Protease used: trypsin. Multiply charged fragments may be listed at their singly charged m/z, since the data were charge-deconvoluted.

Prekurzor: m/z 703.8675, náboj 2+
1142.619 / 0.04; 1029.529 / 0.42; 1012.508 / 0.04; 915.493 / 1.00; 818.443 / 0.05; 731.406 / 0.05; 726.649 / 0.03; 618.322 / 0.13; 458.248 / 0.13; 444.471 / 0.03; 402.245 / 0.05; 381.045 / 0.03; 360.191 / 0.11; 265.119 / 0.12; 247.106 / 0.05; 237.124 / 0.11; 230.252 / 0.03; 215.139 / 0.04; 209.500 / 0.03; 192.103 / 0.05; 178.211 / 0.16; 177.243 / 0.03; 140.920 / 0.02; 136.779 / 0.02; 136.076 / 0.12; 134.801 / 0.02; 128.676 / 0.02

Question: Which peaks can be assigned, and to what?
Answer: y3 = 402.245 | y5 = 618.322 | y6 = 731.406 | y7 = 818.443 | y8 = 915.493 | y8(2+) = 458.248 | y9 = 1029.529 | y10 = 1142.619 | b2 = 265.119 | y9-NH3 = 1012.508 | b2-H2O = 247.106 | b3-H2O = 360.191 | a2 = 237.124 | int TI = 215.139 | Imm-Y = 136.076

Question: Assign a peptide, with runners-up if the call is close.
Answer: {"YTINPSITDVQR": 0.99}